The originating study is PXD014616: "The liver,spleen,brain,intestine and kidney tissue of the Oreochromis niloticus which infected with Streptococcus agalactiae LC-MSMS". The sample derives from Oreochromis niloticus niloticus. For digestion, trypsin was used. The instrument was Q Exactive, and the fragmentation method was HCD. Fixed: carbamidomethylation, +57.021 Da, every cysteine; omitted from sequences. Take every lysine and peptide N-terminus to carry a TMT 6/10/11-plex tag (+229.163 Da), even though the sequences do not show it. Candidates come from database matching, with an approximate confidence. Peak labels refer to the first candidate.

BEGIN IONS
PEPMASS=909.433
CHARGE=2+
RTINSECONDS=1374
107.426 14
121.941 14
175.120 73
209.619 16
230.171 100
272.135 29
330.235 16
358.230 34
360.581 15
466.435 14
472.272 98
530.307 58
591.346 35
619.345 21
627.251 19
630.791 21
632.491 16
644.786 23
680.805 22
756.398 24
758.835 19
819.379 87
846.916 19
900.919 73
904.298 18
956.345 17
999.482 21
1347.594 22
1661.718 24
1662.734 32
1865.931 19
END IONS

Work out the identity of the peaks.
230.171 [whole tag] | 472.272 [b2] | 819.379 [y7] | 175.120 [y1] | 900.919 [parent-NH3²⁺] | 530.307 [y5] | 591.346 [a3] | 358.230 [b1] | 272.135 [y2-NH3] | 756.398 [b4] | 644.786 [b8²⁺] | 999.482 [b6] | 619.345 [b3] | 330.235 [a1]

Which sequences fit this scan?
* QNFHQDCEAAVNR, 99%

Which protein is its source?
Ferritin (FTH1, A0A669CI66), residues 7 to 19.

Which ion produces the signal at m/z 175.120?
The signal at m/z 175.120 is annotated y1: the last residue (R), charge 1+.

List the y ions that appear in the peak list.
y1, y5 and y7.